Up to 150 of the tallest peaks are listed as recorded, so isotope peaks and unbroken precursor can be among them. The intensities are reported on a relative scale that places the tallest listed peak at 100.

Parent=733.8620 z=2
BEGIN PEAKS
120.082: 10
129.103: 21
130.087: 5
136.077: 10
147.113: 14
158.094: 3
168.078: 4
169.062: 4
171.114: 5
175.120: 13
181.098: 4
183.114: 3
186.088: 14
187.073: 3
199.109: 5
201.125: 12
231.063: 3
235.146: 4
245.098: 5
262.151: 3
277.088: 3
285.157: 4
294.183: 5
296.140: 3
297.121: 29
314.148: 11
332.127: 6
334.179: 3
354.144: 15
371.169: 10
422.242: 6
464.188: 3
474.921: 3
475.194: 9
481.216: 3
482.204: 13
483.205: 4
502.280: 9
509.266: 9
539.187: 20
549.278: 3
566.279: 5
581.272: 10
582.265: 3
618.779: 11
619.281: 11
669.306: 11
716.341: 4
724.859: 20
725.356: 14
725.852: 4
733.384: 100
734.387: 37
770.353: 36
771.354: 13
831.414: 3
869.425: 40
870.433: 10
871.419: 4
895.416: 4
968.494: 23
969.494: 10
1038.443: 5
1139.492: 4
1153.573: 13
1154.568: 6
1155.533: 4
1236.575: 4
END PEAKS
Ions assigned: 120.082 F immonium; 129.103 y_1-H2O; 130.087 y_1-NH3; 147.113 y_1; 158.094 a_2; 168.078 b_2-H2O; 169.062 b_2-NH3; 183.114 internal VT-H2O; 186.088 b_2; 201.125 internal VT; 285.157 internal GQV; 294.183 y_2; 296.140 b_3-H2O; 297.121 b_3-NH3; 314.148 b_3; 354.144 b_4-NH3; 371.169 b_4; 422.242 y_4; 481.216 b_5-H2O; 482.204 b_5-NH3; 483.205 b_5-NH3 isotope; 581.272 b_6-NH3; 669.306 y_6; 724.859 precursor-H2O++; 725.356 precursor-H2O++ isotope; 725.852 precursor-H2O++ 2nd isotope; 770.353 y_7; 771.354 y_7 isotope; 869.425 y_8; 870.433 y_8 isotope; 968.494 y_9; 969.494 y_9 isotope; 1153.573 y_11; 1154.568 y_11 isotope; 1155.533 b_12-H2O
Peptide: QGQGQVVTC(cam)SGAFK
Assignment confidence: 0.99
Modified residues: carbamidomethylation on C9
Elemental formula: C61H99N19O21S
Monoisotopic mass: 1465.6984 Da
Precursor error: +7.6 ppm
Explained intensity: 56%
Cleavages seen: 10 of 13
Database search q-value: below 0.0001

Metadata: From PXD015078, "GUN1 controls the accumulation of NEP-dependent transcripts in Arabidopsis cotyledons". The specimen is from Arabidopsis thaliana. Sample conditions: strain: Col-0; genotype: wild type; material: seedlings (cotyledons); treatment: lincomycin; time: 6 days after sowing; extract: soluble protein fraction. For digestion, trypsin was used. These spectra were measured on Q Exactive.